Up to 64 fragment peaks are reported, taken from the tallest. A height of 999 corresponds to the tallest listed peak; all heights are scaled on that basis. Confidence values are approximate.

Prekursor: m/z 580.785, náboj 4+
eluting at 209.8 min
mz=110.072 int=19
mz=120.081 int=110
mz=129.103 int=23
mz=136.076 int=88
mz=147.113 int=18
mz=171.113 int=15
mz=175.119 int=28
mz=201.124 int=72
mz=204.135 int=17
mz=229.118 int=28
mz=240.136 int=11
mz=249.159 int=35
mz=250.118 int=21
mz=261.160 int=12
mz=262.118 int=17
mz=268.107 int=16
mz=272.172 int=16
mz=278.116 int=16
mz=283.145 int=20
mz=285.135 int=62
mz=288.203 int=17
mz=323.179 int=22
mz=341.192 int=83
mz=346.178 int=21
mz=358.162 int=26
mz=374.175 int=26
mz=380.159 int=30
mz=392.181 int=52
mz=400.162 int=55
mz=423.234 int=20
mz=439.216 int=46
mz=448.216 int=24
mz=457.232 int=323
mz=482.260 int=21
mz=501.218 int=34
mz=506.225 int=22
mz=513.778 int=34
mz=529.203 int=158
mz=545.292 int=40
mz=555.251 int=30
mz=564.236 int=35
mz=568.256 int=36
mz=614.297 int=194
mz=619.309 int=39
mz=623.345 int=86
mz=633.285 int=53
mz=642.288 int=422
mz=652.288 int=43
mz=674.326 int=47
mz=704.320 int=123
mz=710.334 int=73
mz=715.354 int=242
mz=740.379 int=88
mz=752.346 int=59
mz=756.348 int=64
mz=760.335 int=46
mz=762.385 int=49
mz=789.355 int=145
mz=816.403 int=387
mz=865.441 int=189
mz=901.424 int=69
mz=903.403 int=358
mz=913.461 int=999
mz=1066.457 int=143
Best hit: FHDELFNYIDLPTTC(cam)IHGK, probability 99%
Calculated monoisotopic mass: 2319.0994 Da; Protein: ATP-dependent RNA helicase (BN1205_097020, B9PIG8)
Assigned peaks:
mz=110.072 int=19 (immonium H)
mz=120.081 int=110 (immonium F)
mz=129.103 int=23 (y1-H2O)
mz=136.076 int=88 (immonium Y)
mz=147.113 int=18 (y1)
mz=171.113 int=15 (?)
mz=175.119 int=28 (?)
mz=201.124 int=72 (internal ID-CO)
mz=204.135 int=17 (y2)
mz=229.118 int=28 (internal ID)
mz=240.136 int=11 (?)
mz=249.159 int=35 (?)
mz=250.118 int=21 (internal NY-CO)
mz=261.160 int=12 (internal LF)
mz=262.118 int=17 (internal FN)
mz=268.107 int=16 (?)
mz=272.172 int=16 (?)
mz=278.116 int=16 (internal NY)
mz=283.145 int=20 (?)
mz=285.135 int=62 (b2)
mz=288.203 int=17 (?)
mz=323.179 int=22 (?)
mz=341.192 int=83 (y3)
mz=346.178 int=21 (?)
mz=358.162 int=26 (internal DEL)
mz=374.175 int=26 (?)
mz=380.159 int=30 (?)
mz=392.181 int=52 (internal YID)
mz=400.162 int=55 (b3)
mz=423.234 int=20 (?)
mz=439.216 int=46 (?)
mz=448.216 int=24 (?)
mz=457.232 int=323 (y8^2+)
mz=482.260 int=21 (?)
mz=501.218 int=34 (?)
mz=506.225 int=22 (internal NYID)
mz=513.778 int=34 (y9^2+)
mz=529.203 int=158 (b4)
mz=545.292 int=40 (?)
mz=555.251 int=30 (?)
mz=564.236 int=35 (?)
mz=568.256 int=36 (?)
mz=614.297 int=194 (a5)
mz=619.309 int=39 (y11-NH3^2+)
mz=623.345 int=86 (?)
mz=633.285 int=53 (?)
mz=642.288 int=422 (b5)
mz=652.288 int=43 (?)
mz=674.326 int=47 (?)
mz=704.320 int=123 (?)
mz=710.334 int=73 (internal PTTC(cam)IH)
mz=715.354 int=242 (y6)
mz=740.379 int=88 (?)
mz=752.346 int=59 (?)
mz=756.348 int=64 (?)
mz=760.335 int=46 (?)
mz=762.385 int=49 (?)
mz=789.355 int=145 (b6)
mz=816.403 int=387 (y7)
mz=865.441 int=189 (?)
mz=901.424 int=69 (?)
mz=903.403 int=358 (b7)
mz=913.461 int=999 (y8)
mz=1066.457 int=143 (b8)

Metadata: The study's record names Homo sapiens and Toxoplasma gondii RH. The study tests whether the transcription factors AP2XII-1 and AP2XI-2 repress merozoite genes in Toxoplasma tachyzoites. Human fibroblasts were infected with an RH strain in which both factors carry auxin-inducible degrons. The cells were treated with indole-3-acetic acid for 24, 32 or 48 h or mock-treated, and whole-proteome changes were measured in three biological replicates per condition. Experimental condition: strain: RH AP2XII-1 mAID / AP2XI-2 mAID; material: infected human foreskin fibroblast cells; genotype: AP2XII-1 and AP2XI-2 conditional double knockdown (auxin-inducible degron); treatment: indole-3-acetic acid (AP2 depletion); time: 48 h; medium: DMEM with 10% fetal bovine serum. The proteins were cleaved with trypsin. Acquisition was done on Q Exactive HF.